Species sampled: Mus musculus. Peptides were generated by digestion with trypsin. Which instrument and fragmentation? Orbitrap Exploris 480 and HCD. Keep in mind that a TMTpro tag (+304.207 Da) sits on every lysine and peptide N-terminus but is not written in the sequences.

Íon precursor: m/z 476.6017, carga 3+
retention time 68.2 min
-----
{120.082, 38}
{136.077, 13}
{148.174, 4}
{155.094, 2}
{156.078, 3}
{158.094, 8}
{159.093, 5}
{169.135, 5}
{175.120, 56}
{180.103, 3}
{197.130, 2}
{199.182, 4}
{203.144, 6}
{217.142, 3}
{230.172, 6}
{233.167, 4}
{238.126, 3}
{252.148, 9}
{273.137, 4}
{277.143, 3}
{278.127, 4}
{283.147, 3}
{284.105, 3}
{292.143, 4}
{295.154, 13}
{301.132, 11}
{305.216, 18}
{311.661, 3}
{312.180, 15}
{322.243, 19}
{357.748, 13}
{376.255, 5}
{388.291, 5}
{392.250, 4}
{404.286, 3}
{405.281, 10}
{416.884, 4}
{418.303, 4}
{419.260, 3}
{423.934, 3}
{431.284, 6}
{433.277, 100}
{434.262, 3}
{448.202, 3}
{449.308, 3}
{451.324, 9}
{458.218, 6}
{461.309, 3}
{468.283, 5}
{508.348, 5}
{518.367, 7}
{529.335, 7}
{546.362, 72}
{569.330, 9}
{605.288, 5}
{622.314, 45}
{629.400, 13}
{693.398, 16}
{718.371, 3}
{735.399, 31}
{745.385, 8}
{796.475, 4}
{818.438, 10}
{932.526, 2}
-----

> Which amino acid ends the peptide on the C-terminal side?
R (arginine).

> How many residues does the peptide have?
8 residues long.

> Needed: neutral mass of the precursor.
1426.783 Da; that is (m/z − 1.00728) times 3.

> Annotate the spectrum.
175.120 -> y1, 312.180 -> y2, 238.126 -> y3^2, 622.314 -> y4, 311.661 -> y4^2, 735.399 -> y5, 433.277 -> b1, 546.362 -> b2, 693.398 -> b3, 158.094 -> y1-NH3, 295.154 -> y2-NH3, 458.218 -> y3-NH3, 605.288 -> y4-NH3, 718.371 -> y5-NH3, 818.438 -> y6-CH4SO, 529.335 -> b2-NH3, 629.400 -> b3-CH4SO, 405.281 -> a1, 518.367 -> a2, 273.137 -> int(YH-CO), 301.132 -> int(YH), 448.202 -> int(FYH), 120.082 -> immonium F, 136.077 -> immonium Y, 305.216 -> cleaved tag

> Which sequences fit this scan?
QLM[Oxidation]LFYHR [almost certain]